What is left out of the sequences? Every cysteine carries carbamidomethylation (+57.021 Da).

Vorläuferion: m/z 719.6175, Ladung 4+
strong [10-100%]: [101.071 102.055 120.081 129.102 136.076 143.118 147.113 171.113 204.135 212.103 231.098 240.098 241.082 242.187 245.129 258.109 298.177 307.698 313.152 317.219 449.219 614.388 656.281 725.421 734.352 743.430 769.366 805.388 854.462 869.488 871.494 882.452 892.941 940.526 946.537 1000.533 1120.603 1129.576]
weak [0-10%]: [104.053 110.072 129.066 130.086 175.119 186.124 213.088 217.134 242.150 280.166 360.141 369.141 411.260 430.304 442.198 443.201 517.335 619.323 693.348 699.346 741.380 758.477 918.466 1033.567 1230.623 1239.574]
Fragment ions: 614.388 y6 | 129.102 y1-H2O | 204.135 y2 | 317.219 y3 | 102.055 Imm-E | 743.430 y7 | 147.113 y1 | 1000.533 y9 | 940.526 b9 | 120.081 Imm-F | 258.109 int EQ | 871.494 y8 | 242.187 b2 | 240.098 int EQ-H2O | 231.098 int ET | 869.488 b8 | 854.462 y8-NH3 | 212.103 int PN | 725.421 y7-H2O | 313.152 int PNT | 298.177 int PSI | 1129.576 y10 | 101.071 Imm-Q | 245.129 int PF | 307.698 y6++ | 130.086 y1-NH3 | 1230.623 y11 | 104.053 Imm-M | 430.304 y4 | 217.134 int PF-CO | 213.088 int ET-H2O | 186.124 y2-H2O | 693.348 b14-H2O++ | 280.166 int PSI-H2O | 360.141 int ETE | 517.335 y5 | 411.260 int PSII
Assignment: LKPNTPFAATSSMGLETEEQEPSIIGK, 99%
Mods: none | Elemental formula: C125H203N31O44S | Calculated mass: 2874.4321 Da | Precursor mass error: +3.1 ppm | Backbone bonds with an ion: 14 of 26 | Taxon: Homo sapiens
Likely interfering peptide: GLM[Oxidation]SSGMSQLIGLK (2+, m/z 719.38): 171.113 b2 | 758.477 y7 | 946.537 y9 | 1033.567 y10 | 1120.603 y11

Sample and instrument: Source organism: Homo sapiens. Conditions of this sample: material: stimulated saliva; extract: LysC and trypsin digest; method: nano-LC C18 reversed phase, Q Exactive HF, top12 DDA HCD. Proteolysis was carried out with trypsin. Fragmentation | HCD.